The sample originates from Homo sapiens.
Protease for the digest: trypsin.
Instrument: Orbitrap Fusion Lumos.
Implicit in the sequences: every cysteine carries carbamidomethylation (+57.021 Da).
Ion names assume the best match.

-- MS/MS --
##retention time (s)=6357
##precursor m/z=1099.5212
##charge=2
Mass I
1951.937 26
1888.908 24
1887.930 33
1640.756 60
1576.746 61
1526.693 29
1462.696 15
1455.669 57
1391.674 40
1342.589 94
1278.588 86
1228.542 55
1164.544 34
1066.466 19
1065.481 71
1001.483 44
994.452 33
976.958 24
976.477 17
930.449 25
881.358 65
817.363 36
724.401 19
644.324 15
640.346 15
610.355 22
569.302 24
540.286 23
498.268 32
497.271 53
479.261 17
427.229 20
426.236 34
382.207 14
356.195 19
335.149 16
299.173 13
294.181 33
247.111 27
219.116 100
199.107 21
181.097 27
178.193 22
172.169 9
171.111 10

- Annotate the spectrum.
  y2 (335.149) | y7 (881.358) | y8 (994.452) | y9 (1065.481) | y10 (1228.542) | y11 (1342.589) | y12 (1455.669) | y14 (1640.756) | y17 (1951.937) | y17++ (976.477) | b2 (247.111) | y7-CH4SO (817.363) | y8-CH4SO (930.449) | y9-CH4SO (1001.483) | y10-CH4SO (1164.544) | y11-CH4SO (1278.588) | y12-CH4SO (1391.674) | y14-CH4SO (1576.746) | y17-CH4SO (1887.930) | b5-H2O (540.286) | a2 (219.116) | internal LG (171.111) | internal PT-H2O (181.097) | internal PT (199.107) | internal INA (299.173) | internal ALGN (356.195) | internal PTIN (426.236) | internal PTINA (497.271) | internal PTINAI (610.355)

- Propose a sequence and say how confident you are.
  M[+15.9949]VPTINAINYALGNEM[+15.9949]VCR
Match confidence: confident, 99%

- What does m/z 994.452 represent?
  m/z 994.452, ion y8, the last 8 residues (LGNEMVCR), charge 1+.